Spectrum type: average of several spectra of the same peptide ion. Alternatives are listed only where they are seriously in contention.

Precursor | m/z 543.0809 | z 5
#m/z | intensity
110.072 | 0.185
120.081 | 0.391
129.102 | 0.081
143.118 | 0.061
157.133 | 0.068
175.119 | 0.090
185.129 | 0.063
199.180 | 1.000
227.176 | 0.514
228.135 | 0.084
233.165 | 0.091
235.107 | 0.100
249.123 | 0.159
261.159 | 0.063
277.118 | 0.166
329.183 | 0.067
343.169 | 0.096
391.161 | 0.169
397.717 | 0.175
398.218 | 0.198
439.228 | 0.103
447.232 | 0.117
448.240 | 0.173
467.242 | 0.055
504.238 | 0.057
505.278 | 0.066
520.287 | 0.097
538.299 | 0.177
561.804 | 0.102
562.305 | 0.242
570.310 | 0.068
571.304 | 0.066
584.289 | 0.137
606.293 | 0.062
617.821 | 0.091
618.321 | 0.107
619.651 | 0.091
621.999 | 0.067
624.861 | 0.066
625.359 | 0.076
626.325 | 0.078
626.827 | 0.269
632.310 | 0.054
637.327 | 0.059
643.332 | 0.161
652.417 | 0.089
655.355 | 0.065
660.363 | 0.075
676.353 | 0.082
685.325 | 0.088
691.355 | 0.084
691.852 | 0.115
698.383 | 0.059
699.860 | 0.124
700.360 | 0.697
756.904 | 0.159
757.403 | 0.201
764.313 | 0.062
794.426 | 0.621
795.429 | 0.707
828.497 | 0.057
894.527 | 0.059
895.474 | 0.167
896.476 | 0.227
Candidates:
1. HITSVM(ox)VADGDHLLGVLHM(ox)HDLLR - 90%
Calculated mass: 2710.3683 Da; Share of listed intensity explained: 15%; Bonds covered: 8 of 23; Source protein: Arabinose 5-phosphate isomerase KdsD (kdsD, P45395); Protein positions: 301-324; Taxon: Escherichia coli; Order not fixed by the main ion series: H1-S4, D9-G10, D11-L13, L14-L23
Identified fragments: 175.119: y1 +R | 660.363: y11 2+ | 562.305: y14 3+ +DHL | 619.651: y16 3+ +DG | 643.332: y17 3+ +A | 676.353: y18 3+ +V | 439.228: b4 | 538.299: b5 +V | 685.325: b6 +M(ox) | 343.169: b6 2+ | 520.287: b5-H2O | 110.072: Imm-H

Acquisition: Derived from Escherichia coli. Fragmentation technique: HCD.